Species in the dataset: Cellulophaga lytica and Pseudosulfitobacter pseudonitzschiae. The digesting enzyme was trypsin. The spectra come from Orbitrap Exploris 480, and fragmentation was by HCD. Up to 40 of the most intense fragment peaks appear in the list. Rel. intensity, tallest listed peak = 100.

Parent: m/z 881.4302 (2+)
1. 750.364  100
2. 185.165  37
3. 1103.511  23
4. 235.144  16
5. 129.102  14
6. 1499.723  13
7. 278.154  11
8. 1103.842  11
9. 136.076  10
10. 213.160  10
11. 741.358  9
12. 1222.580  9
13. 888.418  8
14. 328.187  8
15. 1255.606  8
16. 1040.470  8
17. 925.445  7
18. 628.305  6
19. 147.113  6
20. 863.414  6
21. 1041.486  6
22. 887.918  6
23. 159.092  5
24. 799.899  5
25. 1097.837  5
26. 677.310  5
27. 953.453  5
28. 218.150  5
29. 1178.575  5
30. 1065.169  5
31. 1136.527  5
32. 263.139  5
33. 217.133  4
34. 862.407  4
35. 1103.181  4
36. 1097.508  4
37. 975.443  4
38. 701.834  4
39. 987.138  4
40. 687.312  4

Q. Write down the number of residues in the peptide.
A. Number of residues: 15.

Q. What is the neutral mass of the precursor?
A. The calculation (m/z − 1.00728) × 2 returns 1760.846 Da.

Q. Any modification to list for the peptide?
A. The answer is no.

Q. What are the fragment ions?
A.
147.113 → y1 +K
278.154 → y2 +M
925.445 → y8
1040.470 → y9 +D
1255.606 → y11 +SK
628.305 → y11 2+
701.834 → y12 2+ +F
1499.723 → y13 +P
750.364 → y13 2+
799.899 → y14 2+ +V
263.139 → b2 +YV
129.102 → y1-H2O
741.358 → y13-H2O 2+
235.144 → a2
136.076 → imm. Y

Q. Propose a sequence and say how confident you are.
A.
1. YVPFSKDGKAEFDMK, probability 99%

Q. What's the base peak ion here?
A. The peak at m/z 750.364 is assigned to y13 2+, which represents the last 13 residues (PFSKDGKAEFDMK), charge 2+.

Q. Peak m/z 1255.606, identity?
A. It is y11 at m/z 1255.606: the last 11 residues (SKDGKAEFDMK), charge 1+.

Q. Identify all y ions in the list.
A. y1, y2, y8, y9, y11, y12, y13 and y14.

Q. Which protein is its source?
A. Uncharacterized protein (Celly_2575, F0RIP8, Cellulophaga lytica), residues 130 to 144.